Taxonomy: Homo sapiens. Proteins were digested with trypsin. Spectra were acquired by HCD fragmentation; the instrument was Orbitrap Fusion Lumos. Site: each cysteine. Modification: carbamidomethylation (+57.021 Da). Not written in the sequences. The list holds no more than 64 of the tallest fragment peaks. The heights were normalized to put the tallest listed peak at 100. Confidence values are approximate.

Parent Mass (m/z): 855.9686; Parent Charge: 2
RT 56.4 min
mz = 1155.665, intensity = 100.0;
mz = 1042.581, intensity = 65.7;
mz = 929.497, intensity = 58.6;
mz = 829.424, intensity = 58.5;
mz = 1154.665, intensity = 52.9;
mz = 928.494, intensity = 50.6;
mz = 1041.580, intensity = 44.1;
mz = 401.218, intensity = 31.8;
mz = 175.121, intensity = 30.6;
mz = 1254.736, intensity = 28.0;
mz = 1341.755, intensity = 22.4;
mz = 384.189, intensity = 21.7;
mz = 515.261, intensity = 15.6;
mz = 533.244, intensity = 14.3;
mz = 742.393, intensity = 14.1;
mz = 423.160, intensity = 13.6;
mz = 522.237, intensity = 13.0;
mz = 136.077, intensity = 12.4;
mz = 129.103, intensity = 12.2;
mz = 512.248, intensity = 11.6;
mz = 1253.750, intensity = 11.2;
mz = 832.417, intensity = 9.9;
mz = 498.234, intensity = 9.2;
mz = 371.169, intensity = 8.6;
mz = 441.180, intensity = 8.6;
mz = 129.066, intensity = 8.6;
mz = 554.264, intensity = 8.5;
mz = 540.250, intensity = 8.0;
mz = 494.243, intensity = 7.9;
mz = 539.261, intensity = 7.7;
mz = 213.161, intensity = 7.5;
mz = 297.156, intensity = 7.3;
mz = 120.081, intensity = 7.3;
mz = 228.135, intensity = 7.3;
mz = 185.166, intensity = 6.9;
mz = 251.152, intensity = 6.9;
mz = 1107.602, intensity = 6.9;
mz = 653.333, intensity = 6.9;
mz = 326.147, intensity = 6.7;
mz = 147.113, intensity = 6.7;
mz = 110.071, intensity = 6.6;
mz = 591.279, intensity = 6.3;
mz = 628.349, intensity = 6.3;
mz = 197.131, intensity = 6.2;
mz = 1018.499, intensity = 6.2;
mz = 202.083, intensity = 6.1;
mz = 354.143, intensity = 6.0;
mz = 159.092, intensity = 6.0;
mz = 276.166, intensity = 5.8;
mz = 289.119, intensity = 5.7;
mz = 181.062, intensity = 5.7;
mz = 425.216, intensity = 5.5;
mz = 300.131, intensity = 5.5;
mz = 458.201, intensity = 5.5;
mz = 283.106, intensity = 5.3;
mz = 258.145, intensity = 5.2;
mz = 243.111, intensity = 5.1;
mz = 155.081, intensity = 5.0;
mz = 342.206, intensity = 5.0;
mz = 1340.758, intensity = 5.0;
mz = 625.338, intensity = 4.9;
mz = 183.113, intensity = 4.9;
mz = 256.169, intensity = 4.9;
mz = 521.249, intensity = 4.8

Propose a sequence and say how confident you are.
* AGAGNSVLLVSNLNPER 0.99

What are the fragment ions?
175.12 → y1
401.22 → y3
515.26 → y4
628.35 → y5
742.39 → y6
829.42 → y7
928.49 → y8
1041.58 → y9
1154.67 → y10
1253.75 → y11
1340.76 → y12
129.07 → b2
371.17 → b5
458.20 → b6
384.19 → y3-NH3
498.23 → y4-NH3
354.14 → b5-NH3
441.18 → b6-NH3
539.26 → b7-H2O
540.25 → b7-NH3
653.33 → b8-NH3
185.17 → internal VL-CO
202.08 → internal NS
213.16 → internal VL
228.14 → internal NL
243.11 → internal AGN
300.13 → internal GAGN
929.50 → y8 iso1

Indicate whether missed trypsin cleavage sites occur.
No missed cleavages.